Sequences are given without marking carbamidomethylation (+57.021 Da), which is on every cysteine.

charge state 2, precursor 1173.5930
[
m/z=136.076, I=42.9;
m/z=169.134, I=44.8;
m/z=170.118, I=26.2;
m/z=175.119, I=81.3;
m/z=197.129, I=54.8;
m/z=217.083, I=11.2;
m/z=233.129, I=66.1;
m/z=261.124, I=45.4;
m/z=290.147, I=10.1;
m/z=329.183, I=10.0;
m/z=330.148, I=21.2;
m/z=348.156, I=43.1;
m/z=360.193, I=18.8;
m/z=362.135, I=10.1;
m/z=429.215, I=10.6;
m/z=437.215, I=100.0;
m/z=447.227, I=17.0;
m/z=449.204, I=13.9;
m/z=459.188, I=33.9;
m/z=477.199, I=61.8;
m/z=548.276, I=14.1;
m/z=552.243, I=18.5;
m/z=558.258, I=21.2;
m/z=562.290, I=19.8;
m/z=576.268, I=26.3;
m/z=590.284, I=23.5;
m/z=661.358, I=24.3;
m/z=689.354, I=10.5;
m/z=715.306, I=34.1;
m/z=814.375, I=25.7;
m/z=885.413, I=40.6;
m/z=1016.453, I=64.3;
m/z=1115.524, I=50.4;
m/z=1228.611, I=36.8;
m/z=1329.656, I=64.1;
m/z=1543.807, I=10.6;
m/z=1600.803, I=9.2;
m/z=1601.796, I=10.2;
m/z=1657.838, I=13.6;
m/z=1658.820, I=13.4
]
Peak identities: y_1 (175.119), y_2 (290.147), y_3 (437.215), y_4 (552.243), y_5 (715.306), y_6 (814.375), y_7 (885.413), y_8 (1016.453), y_9 (1115.524), y_10 (1228.611), y_11 (1329.656), y_13 (1600.803), y_14 (1657.838), b_2 (197.129), b_3 (360.193), b_4 (447.227), b_5 (576.268), b_6 (689.354), b_4-H2O (429.215), b_5-H2O (558.258), a_2 (169.134), a_5 (548.276), a_6 (661.358), internal SE (217.083), internal PY-CO (233.129), internal PY (261.124), internal GGK[hydroxyisobutyryl] (329.183), internal PYS-H2O (330.148), internal PYS (348.156), internal AVYD (449.204), internal PYSE (477.199), internal PYSEL (590.284), imm. Y (136.076), y_13 13C (1601.796)
Best candidate: VPYSELGGK[hydroxyisobutyryl]TLVMAVYDFDR
Chance of being right: 90%
Competing matches: none close
Mods: hydroxyisobutyrylation on K9
Calculated mass: 2345.1613 Da
Precursor mass error: +4.3 ppm
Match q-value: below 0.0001
Protein match: Synaptotagmin-1 (Syt1, P46096)
Position in protein: 214-233
Protein's organism: Mus musculus
Measured neutral mass: 2345.171 Da
Order not fixed by the main ion series: V1-P2, G8-K9

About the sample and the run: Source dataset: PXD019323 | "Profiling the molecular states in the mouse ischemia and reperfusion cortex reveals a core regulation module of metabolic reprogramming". Taxonomy: Mus musculus. The enzyme used for digestion was trypsin. Instrument and fragmentation method: Q Exactive Plus, HCD.